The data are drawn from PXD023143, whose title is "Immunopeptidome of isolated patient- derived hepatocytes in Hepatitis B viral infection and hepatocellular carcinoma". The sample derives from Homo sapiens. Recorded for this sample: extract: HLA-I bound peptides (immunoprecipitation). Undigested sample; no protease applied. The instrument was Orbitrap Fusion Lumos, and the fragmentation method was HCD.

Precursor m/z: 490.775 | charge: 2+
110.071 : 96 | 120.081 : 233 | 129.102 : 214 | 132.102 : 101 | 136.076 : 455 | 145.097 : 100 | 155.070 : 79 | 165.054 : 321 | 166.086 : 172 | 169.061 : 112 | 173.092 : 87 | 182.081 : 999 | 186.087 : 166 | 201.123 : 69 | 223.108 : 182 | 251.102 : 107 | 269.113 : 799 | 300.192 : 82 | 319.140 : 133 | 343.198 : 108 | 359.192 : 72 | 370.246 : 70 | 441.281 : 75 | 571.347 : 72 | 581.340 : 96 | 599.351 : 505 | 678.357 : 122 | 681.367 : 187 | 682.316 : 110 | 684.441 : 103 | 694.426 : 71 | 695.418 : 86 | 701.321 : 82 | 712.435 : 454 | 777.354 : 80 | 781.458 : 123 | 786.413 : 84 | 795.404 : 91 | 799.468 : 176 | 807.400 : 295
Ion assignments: y1 at 182.081, y2 at 269.113, b3 at 370.246, b4 at 441.281, b6 at 599.351, b7 at 712.435, b8 at 799.468, y2-H2O at 251.102, b6-H2O at 581.340, b7-H2O at 694.426, b8-H2O at 781.458, a7 at 684.441, int. LS at 201.123, int. LASA at 343.198, int. SALS at 359.192, Imm-Y at 136.076
Assignment: KQLASALSY (0.99)
Explained intensity: 57%
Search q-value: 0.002
Protein's organism: Homo sapiens
Neutral mass: 979.535 Da